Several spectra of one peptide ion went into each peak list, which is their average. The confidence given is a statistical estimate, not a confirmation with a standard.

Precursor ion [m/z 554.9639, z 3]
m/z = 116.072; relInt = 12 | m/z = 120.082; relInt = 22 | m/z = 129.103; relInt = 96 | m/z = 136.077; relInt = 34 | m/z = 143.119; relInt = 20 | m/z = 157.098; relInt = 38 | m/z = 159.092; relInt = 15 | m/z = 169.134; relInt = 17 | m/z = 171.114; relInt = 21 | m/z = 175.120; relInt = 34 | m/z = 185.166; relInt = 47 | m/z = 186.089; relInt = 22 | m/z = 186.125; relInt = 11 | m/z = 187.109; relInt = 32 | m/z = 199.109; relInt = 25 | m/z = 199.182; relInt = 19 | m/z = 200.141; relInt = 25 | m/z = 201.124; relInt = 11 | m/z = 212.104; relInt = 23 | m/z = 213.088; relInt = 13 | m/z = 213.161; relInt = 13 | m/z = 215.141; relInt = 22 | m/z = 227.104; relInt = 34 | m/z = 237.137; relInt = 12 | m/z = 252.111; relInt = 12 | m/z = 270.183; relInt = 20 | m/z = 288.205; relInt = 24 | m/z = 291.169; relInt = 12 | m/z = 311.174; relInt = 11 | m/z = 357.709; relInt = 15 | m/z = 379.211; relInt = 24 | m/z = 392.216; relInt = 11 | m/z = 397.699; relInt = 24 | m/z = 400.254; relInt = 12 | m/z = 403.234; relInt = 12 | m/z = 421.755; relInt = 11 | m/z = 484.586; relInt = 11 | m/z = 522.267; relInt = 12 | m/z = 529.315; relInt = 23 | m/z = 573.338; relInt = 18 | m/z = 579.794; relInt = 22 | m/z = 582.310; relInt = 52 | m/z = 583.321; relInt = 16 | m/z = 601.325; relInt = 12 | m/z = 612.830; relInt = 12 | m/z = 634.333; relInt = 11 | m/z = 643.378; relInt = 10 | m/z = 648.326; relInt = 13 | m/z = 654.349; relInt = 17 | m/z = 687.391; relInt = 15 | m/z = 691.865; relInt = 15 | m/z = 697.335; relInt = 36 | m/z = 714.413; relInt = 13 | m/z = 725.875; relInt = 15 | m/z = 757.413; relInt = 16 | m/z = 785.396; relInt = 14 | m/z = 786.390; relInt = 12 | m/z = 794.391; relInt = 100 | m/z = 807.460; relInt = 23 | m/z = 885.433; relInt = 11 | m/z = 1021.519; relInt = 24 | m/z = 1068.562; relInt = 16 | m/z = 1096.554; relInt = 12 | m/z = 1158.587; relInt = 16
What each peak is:
129.103 → y1-H2O
136.077 → imm Y
143.119 → a2
171.114 → b2
186.125 → y2-H2O
187.109 → y2-NH3
270.183 → b3
291.169 → y3
392.216 → y4
654.349 → y6
785.396 → y7
786.390 → y7 isotope
Sequence: VAVTPVPN(deam)VMVYTSGK
Assignment confidence: 90%
Chemical formula: C75H123N17O23S
Intensity explained: 22%
Bonds covered: 6 of 15
Source protein: 4-alpha-glucanotransferase (malQ, P15977)
Location: 49-64
Residues whose order the peaks leave open: V1-A2, T4-V9, V11-Y12, S14-K16

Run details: In terms of species, the sample is from Escherichia coli. Method used for fragmentation: HCD.